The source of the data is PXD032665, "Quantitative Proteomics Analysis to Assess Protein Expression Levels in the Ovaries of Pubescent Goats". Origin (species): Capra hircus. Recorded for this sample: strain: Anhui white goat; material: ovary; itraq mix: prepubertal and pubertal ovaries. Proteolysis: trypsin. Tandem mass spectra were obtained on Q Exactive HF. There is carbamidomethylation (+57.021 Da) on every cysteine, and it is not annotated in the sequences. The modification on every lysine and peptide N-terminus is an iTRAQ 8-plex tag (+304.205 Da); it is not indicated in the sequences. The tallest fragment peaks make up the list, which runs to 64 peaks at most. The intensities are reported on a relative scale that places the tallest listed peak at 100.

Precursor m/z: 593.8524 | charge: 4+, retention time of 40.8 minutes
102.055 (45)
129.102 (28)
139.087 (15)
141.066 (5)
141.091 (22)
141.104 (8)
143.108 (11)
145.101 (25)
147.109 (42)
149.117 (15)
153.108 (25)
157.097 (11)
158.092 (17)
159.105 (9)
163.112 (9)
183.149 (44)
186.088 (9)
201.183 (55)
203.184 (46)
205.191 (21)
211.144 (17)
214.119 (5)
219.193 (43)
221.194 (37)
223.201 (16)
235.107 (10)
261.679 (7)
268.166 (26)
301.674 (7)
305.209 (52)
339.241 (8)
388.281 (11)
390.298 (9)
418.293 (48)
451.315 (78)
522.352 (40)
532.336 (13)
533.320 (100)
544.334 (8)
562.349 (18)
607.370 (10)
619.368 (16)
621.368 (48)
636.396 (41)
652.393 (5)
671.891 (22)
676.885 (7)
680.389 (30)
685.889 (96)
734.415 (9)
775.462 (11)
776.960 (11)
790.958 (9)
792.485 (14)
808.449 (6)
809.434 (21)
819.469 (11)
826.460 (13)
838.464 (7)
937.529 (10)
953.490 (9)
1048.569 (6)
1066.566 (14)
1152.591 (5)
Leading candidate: IDFEKEPLGVNAK
Match confidence: 99%
Alternative assignments: none
Mods: only the fixed ones
Monoisotopic mass: 2371.3879 Da
Error: -3.1 ppm
Intensity explained: 61%
Bonds covered: 12 of 12
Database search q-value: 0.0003
Precursor neutral mass: 2371.380 Da
Fragment assignments:
ion	m/z
b2+	533.320
b6++	685.889
y1+	451.315
whole tag	305.209
b1+	418.293
b5++	621.368
immonium E	102.055
PL-CO internal	183.149
y3+	636.396
y2+	522.352
b3+	680.389
GV-CO internal	129.102
PLG internal	268.166
b4+	809.434
EK internal	562.349
NA-CO internal	158.092
PL internal	211.144
y3-NH3+	619.368
y5+	792.485
b9++	819.469
y5-NH3+	775.462
GV internal	157.097
NA internal	186.088
b8++	790.958
b7++	734.415
a1+	390.298
EK-H2O internal	544.334
y2++	261.679
b6-H2O++	676.885
a3+	652.393
VN internal	214.119